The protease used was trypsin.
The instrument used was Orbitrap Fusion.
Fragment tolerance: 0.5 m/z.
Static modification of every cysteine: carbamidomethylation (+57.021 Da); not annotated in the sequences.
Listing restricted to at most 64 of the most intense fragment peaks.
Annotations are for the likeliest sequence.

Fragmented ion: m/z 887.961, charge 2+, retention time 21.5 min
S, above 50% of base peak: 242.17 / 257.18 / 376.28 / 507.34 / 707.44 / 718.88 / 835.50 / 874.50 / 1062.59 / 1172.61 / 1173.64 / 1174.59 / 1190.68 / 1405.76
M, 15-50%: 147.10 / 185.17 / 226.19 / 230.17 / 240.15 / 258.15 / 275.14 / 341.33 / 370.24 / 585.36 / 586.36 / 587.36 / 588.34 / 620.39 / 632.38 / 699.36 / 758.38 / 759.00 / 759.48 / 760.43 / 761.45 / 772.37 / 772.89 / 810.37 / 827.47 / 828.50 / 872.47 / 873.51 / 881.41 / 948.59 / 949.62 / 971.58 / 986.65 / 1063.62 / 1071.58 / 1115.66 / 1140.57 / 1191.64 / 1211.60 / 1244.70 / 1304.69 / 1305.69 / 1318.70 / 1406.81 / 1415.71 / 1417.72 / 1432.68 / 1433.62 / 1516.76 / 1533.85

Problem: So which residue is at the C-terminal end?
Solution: K (lysine).

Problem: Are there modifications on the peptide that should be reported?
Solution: No, none.

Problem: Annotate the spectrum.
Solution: 147.10 = y1 +K, 275.14 = y2 +Q, 376.28 = y3 +T, 507.34 = y4 +M, 620.39 = y5 +I, 707.44 = y6 +S, 835.50 = y7 +Q, 948.59 = y8 +L, 1062.59 = y9 +N, 1190.68 = y10 +Q, 1318.70 = y11 +Q, 1405.76 = y12 +S, 1533.85 = y13 +Q, 242.17 = b2 +LQ, 370.24 = b3 +Q, 585.36 = b5 +SQ, 827.47 = b7 +QN, 257.18 = y2-H2O, 1516.76 = y13-NH3, 810.37 = b7-NH3, 949.62 = y8 13C, 1063.62 = y9 13C, 1191.64 = y10 13C, 1406.81 = y12 13C

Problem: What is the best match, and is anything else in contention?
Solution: LQQSQQNLQSIMTQK (prob. 0.99)

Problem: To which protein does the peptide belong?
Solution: Prefoldin subunit beta (pfdB, A9A5D3), residues 17 to 31.

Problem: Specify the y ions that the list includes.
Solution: y1, y2, y3, y4, y5, y6, y7, y8, y9, y10, y11, y12 and y13.

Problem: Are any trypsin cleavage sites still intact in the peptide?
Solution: It has none.

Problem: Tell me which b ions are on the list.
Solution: b2, b3, b5 and b7.